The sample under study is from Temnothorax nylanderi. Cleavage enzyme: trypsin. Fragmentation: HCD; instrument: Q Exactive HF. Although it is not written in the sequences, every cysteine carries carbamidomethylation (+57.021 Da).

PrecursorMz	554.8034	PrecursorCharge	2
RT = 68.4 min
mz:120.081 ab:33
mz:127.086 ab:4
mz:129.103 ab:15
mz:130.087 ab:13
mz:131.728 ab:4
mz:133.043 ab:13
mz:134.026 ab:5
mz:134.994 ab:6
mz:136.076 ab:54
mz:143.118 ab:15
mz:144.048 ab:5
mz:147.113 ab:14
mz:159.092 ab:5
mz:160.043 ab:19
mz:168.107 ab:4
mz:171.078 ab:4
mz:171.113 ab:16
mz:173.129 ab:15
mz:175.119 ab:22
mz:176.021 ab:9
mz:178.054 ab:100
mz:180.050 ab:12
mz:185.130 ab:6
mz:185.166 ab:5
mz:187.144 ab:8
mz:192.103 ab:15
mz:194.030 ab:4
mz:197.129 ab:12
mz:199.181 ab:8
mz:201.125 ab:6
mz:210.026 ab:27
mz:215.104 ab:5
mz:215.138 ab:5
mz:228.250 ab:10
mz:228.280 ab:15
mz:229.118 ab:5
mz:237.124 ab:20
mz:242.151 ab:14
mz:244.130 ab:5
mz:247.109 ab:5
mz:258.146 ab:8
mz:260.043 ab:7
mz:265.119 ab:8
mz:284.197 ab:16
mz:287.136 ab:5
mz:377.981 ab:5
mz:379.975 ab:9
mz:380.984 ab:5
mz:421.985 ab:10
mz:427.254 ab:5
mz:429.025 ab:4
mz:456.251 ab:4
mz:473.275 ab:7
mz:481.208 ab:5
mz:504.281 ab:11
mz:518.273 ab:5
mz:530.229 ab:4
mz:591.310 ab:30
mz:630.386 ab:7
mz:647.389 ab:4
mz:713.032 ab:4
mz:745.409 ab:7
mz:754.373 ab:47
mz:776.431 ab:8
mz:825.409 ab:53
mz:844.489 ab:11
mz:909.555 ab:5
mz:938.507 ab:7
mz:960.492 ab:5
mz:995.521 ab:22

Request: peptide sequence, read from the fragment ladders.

Neutral mass 1107.592 Da (precursor m/z 554.8034, 2+).

y series (read from the C-terminus; start 19.018, water plus a proton):
y1 175.119: +156.101 = R
y? 504.281: +329.162 = a stretch of undetermined residues
y? 591.310: +87.029 = S
y? 754.373: +163.063 = Y
y? 825.409: +71.036 = A
y? 938.507: +113.098 = L/I
y? 995.521: +57.014 = G
Final y -> MH+: 113.08 = L/I

The b series is read from the N-terminus and starts from a proton (1.007):
b2 171.113: +170.106 = a gap that fits A + V, or G + L/I (order open)
b3 284.197: +113.084 = L/I

From these steps alone: LGLAYS{329.162}R. I and L are not distinguished.

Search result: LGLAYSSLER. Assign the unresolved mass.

- SLE: calculated 329.159, observed 329.162
The peptide's calculated mass is 1107.592 Da.

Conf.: confident
Peak assignments:
136.076 imm(Y)
825.409 y7
754.373 y6
591.310 y5
995.521 y9
175.119 y1
171.113 b2
284.197 b3
143.118 a2
242.151 GLA internal
504.281 y4
938.507 y8
287.136 y2-NH3